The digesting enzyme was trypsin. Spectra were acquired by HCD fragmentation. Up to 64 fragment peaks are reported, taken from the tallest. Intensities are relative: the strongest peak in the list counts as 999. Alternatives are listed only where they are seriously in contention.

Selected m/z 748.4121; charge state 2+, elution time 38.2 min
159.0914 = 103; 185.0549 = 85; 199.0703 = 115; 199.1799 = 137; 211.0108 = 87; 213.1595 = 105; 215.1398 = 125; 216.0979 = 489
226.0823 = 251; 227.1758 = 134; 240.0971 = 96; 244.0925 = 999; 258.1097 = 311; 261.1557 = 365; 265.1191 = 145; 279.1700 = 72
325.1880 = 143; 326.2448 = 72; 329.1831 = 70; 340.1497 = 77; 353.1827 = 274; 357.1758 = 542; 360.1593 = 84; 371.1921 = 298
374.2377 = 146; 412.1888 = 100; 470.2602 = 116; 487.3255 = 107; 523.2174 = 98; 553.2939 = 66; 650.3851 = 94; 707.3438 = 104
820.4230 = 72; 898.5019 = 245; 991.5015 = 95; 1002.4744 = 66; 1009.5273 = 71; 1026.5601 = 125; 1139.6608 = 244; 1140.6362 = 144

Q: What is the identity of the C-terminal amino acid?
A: Lysine, K.

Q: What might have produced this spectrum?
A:
1. NEILQTFYLINK: almost certain, 99%

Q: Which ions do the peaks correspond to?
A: 244.09 = b2 | 357.18 = b3 | 216.10 = a2 | 261.16 = y2 | 226.08 = b2-H2O | 898.50 = y7 | 374.24 = y3 | 199.18 = internal IL-CO | 227.18 = internal IL | 1026.56 = y8 | 470.26 = b4 | 487.33 = y4 | 412.19 = internal TFY | 650.39 = y5 | 340.15 = b3-NH3 | 1009.53 = y8-NH3 | 329.18 = a3